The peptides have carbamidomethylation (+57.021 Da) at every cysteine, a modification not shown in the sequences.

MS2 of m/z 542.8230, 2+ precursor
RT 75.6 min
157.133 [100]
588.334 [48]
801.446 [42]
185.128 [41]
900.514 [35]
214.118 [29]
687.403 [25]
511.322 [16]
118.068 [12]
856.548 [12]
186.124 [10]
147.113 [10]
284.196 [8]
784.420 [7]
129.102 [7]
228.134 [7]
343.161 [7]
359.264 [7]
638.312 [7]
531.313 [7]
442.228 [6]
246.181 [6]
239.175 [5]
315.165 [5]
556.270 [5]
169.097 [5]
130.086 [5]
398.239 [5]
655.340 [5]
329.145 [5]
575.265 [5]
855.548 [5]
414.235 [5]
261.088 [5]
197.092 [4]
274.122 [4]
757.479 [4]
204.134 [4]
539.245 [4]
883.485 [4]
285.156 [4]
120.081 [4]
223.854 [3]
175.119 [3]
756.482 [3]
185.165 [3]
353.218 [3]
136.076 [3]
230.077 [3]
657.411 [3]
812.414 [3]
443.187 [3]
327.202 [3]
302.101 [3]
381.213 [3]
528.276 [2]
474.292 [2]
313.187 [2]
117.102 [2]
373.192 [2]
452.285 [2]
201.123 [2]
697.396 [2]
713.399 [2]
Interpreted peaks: 147.113 (y1 +K), 246.181 (y2 +V), 359.264 (y3 +L), 474.292 (y4 +D), 531.313 (y5 +G), 588.334 (y6 +G), 687.403 (y7 +V), 801.446 (y8 +N), 900.514 (y9 +V), 185.128 (b2 +AI), 284.196 (b3 +V), 398.239 (b4 +N), 129.102 (y1-H2O), 130.086 (y1-NH3), 784.420 (y8-NH3), 883.485 (y9-NH3), 381.213 (b4-NH3), 157.133 (a2), 186.124 (VN-CO internal), 214.118 (VN internal), 230.077 (GGD internal), 313.187 (VNV internal), 327.202 (IVN internal), 329.145 (VGGD internal), 343.161 (GGDL internal)
Matches:
  AIVNVGGDLVK	99%
Mods: none; Molecular formula: C48H85N13O15; Precursor mass error: +2.4 ppm; Share of listed intensity explained: 70%; Precursor neutral mass: 1083.631 Da; Stretches of unproven order: A1-I2

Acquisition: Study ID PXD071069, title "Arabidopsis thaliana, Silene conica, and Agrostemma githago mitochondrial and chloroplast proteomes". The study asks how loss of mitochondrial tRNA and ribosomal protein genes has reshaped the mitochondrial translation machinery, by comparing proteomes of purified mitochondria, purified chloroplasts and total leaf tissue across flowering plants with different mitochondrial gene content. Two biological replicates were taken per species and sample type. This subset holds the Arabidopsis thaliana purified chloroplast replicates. The sample: organism: Arabidopsis thaliana; strain: Col-0; material: purified chloroplasts from rosette leaves; time: about 9 weeks after sowing; medium: potting mix, short day (10 h light); extract: PreOmics iST lysis, S-trap tryptic digest. The digestion used trypsin. Instrument: Q Exactive HF (fragmentation by HCD).